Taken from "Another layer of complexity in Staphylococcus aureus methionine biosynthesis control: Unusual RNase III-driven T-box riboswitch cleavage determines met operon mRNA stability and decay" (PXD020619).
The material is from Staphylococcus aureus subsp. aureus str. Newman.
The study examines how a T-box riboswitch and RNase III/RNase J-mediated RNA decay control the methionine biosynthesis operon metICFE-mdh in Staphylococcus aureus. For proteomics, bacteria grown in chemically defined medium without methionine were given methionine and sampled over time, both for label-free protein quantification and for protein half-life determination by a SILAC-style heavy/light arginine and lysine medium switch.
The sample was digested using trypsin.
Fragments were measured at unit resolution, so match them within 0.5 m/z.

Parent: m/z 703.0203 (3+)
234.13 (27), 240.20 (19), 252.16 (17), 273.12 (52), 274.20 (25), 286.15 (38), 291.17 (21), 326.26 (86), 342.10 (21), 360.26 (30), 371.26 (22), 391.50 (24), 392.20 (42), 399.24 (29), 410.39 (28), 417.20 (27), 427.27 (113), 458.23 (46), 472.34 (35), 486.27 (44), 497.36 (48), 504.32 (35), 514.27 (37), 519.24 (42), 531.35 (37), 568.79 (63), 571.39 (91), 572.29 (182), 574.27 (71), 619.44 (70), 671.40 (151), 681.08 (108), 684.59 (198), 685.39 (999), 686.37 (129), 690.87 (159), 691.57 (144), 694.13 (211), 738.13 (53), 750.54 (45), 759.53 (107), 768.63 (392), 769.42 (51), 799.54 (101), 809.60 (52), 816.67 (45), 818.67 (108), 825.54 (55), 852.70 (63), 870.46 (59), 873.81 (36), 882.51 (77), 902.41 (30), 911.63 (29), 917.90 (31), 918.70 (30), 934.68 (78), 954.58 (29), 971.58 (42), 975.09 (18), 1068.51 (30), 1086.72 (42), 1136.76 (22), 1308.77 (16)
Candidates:
  TGNAQVSQK[Label:13C(6)15N(2)]VDTAQVNGDTR[Label:13C(6)15N(4)], probability 0.99
Modified residues: a heavy SILAC label on K9 and a heavy SILAC label on R20
Molecular formula: C71[13C]12H141N23[15N]6O34
Precursor error: -1.4 ppm
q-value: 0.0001
Stretches of unproven order: T1-N3, S7-D11, G17-D18, T19-R20
What each peak is: 286.15 is y2, 458.23 is y4, 572.29 is y5, 671.40 is y6, 799.54 is y7, 870.46 is y8, 971.58 is y9, 486.27 is y9++, 818.67 is y15++, 882.51 is y16++, 273.12 is b3, 472.34 is b5, 571.39 is b6, 1136.76 is b11, 568.79 is b11++, 619.44 is b12++, 1308.77 is b13, 768.63 is b15++, 825.54 is b16++, 911.63 is b18++, 954.58 is y9-NH3, 1068.51 is y10-H2O, 326.26 is b4-H2O, 759.53 is b15-H2O++